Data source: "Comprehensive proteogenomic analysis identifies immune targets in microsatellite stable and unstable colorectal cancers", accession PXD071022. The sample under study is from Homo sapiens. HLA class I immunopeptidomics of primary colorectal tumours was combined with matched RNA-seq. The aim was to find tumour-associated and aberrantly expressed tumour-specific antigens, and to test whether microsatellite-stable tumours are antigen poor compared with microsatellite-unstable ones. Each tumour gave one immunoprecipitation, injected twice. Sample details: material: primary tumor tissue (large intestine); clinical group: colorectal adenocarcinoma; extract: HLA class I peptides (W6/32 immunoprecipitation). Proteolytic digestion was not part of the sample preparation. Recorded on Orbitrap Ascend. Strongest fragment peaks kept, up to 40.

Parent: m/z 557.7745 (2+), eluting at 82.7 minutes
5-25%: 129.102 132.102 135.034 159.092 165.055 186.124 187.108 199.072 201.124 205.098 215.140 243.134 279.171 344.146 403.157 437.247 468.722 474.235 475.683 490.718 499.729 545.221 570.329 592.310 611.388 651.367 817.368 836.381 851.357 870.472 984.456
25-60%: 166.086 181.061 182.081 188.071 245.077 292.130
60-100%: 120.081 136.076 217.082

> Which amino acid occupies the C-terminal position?
L/I = leucine or isoleucine.

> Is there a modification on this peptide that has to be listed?
No, nothing to report.

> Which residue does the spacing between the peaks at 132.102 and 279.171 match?
The residue mass of phenylalanine (F) is 147.068, which matches the gap of 147.069.

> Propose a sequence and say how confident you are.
{"DESNVKYFL": "almost certain"}

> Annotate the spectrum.
120.081 -> imm(F), 132.102 -> y1, 136.076 -> imm(Y), 217.082 -> a2, 245.077 -> b2, 279.171 -> y2, 545.221 -> b5, 570.329 -> y4, 836.381 -> b7, 870.472 -> y7